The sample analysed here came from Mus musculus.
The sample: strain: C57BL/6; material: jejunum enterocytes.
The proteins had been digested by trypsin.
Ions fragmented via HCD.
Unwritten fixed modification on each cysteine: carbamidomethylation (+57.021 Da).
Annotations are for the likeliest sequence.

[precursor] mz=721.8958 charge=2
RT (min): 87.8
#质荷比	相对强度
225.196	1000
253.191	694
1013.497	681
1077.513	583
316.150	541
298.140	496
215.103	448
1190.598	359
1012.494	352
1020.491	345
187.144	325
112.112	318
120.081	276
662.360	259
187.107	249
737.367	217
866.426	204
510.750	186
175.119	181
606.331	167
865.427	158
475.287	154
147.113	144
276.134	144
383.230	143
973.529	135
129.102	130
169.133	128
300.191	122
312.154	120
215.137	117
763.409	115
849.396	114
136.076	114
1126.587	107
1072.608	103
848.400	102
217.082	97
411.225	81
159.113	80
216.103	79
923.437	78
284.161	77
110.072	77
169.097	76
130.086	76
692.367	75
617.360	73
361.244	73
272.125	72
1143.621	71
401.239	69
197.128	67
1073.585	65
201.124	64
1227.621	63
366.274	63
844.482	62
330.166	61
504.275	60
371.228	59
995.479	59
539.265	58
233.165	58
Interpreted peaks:
ion	m/z
y1+ +R	175.119
y5+	662.360
y6+ +T	763.409
y7+ +C	923.437
y8+ +P	1020.491
y8++	510.750
y9+ +G	1077.513
y9++	539.265
y10+ +L	1190.598
b2+ +[Delta:H(2)C(2)]-LL	253.191
b3+ +L	366.274
a1+	112.112
a2+	225.196
immonium Y	136.076
ID: [Delta:H(2)C(2)]-LLLGPCTPVQYR
Assignment confidence: moderate